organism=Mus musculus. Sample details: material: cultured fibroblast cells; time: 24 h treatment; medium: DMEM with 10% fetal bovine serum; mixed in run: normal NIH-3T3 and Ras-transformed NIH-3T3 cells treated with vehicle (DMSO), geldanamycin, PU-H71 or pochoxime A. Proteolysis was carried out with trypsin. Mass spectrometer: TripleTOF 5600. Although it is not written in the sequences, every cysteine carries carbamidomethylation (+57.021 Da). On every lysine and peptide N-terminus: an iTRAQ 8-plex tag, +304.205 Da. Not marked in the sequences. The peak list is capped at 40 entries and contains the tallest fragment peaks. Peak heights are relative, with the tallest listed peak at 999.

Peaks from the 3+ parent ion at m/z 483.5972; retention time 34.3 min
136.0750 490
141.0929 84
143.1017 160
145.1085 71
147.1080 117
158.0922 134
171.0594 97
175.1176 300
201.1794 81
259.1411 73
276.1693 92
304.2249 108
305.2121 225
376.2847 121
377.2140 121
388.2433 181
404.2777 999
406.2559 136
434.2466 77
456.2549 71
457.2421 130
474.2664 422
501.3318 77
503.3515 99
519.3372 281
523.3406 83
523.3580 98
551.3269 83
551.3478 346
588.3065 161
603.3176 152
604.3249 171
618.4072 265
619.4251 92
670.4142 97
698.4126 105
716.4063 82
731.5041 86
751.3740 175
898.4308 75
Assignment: VFFYNPTTR
Estimated confidence: very high
Modified residues: only the fixed ones; Calculated monoisotopic mass: 1447.7767 Da; Precursor error: -4.7 ppm; Protein match: Transcription elongation regulator 1 (Tcerg1, Q8CGF7); Protein positions: 546-554; Organism: Mus musculus; Measured neutral mass: 1447.770 Da
Fragment annotation: 136.0750 immonium Y, 158.0922 y1-NH3, 175.1176 y1, 259.1411 y2-NH3, 276.1693 y2, 305.2121 intact tag, 376.2847 a1, 377.2140 y3, 404.2777 b1, 456.2549 y4-H2O, 457.2421 y4-NH3, 474.2664 y4, 523.3580 a2, 551.3478 b2, 588.3065 y5, 670.4142 a3, 698.4126 b3, 751.3740 y6, 898.4308 y7